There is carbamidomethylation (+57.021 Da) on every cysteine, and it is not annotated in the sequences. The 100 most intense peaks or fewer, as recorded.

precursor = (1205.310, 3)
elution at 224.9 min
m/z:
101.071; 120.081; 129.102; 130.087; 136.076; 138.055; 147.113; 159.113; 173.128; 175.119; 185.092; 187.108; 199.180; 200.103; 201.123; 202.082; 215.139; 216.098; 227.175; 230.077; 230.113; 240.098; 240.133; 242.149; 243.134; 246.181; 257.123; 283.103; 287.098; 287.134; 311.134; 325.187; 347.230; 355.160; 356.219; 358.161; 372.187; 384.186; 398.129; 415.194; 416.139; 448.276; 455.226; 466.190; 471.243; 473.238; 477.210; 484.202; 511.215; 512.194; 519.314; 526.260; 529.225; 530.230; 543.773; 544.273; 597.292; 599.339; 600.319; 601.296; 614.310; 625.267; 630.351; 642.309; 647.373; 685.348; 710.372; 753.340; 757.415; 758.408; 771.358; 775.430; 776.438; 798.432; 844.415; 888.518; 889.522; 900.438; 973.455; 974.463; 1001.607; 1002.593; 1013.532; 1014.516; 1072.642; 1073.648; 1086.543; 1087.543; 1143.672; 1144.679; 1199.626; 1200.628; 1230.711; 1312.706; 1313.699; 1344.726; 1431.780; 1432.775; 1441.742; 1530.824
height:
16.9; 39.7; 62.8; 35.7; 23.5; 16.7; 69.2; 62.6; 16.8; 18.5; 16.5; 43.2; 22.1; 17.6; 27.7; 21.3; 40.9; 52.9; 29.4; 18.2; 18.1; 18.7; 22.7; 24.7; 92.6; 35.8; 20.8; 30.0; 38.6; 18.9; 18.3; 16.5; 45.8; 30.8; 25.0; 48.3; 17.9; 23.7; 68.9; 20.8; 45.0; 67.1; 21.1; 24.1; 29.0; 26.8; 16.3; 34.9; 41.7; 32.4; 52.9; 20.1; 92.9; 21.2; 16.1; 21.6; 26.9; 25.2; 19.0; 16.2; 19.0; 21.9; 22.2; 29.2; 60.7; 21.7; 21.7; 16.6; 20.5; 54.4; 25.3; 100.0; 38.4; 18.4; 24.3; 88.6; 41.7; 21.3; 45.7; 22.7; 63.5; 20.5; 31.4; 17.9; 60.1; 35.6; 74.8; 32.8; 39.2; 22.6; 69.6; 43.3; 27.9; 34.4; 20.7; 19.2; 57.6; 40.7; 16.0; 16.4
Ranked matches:
- SVSQAQKDELILEGNDIELVSNSAALIQQATTVK with an M+1 precursor (probable, 85%)
Theoretical neutral mass: 3611.8894 Da; Matched intensity: 73%; Protein: Large ribosomal subunit protein uL6 (RPL9, P32969); Protein positions: 135-168; Species: Homo sapiens; Observed mass: 3612.908 Da (M+1 peak); Order not fixed by the main ion series: S1-V2, S3-A5, K7-D8, G14-L19
Identified fragments: 775.430 y7+ | 243.134 int. EL | 888.518 y8+ | 1086.543 b10+ | 1199.626 b11+ | 147.113 y1+ | 448.276 y4+ | 1001.607 y9+ | 129.102 y1-H2O+ | 159.113 a2+ | 647.373 y6+ | 1072.642 y10+ | 1431.780 y14+ | 758.408 y7-NH3+ | 519.314 y5+ | 216.098 int. SQ | 358.161 int. DEL | 347.230 y3+ | 973.455 b9+ | 416.139 int. EGND | 1200.628 b11+ 13C | 187.108 b2+ | 889.522 y8+ 13C | 215.139 int. EL-CO | 1432.775 y14+ 13C | 1143.672 y11+ | 287.098 int. GND | 776.438 y7+ 13C | 246.181 y2+ | 130.087 y1-NH3+ | 1073.648 y10+ 13C | 1312.706 b12+ | 1087.543 b10+ 13C | 227.175 int. LI | 471.243 int. DELI | 1230.711 y12+ | 201.123 int. TV | 473.238 b5+ | 356.219 int. ELI | 242.149 int. IQ | 844.415 b8+ | 384.186 b4-H2O+ | 974.463 b9+ 13C | 1144.679 y11+ 13C | 630.351 y6-NH3+ | 199.180 int. LI-CO | 544.273 b10++ 13C | 202.082 int. SN | 455.226 b5-H2O+ | 257.123 int. QQ | 415.194 int. SQAQ | 1313.699 b12+ 13C | 757.415 y7-H2O+ | 1344.726 y13+ | 600.319 b11++ | 287.134 int. SQA | 230.077 int. ND | 230.113 int. SAA | 372.187 int. QKD | 200.103 int. QA | 101.071 immonium Q | 173.128 int. TV-CO | 1530.824 y15+ | 601.296 b6+ | 543.773 b10++ | 1441.742 b13+

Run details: This one is from Homo sapiens. Recorded for this sample: strain: HUVEC (primary human umbilical vein endothelial cells); material: endothelial cells; treatment: interleukin 1-beta; extract: cytoplasmic fraction; method: Q Exactive, data-dependent acquisition, label-free. Ion dissociation was performed by HCD.